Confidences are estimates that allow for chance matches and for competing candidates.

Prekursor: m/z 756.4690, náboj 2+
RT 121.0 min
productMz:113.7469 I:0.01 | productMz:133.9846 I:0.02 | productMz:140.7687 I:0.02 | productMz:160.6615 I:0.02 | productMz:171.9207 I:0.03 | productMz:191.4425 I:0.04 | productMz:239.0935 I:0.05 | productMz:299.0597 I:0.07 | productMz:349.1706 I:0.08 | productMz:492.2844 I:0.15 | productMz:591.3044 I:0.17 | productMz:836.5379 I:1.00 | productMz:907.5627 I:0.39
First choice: [-17.0265]-QVLPALAPLLLPGAR (tentative, 60%)
Fragment annotation: b5 = 492.28, y8 = 836.54, y9 = 907.56

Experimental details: Species: Chlamydomonas reinhardtii. Recorded for this sample: material: cells, membrane-enriched pellet; treatment: control (UV-B blocked); time: 16 h; medium: High Salt Medium. Proteolytic enzyme: trypsin. Recorded on Q Exactive HF.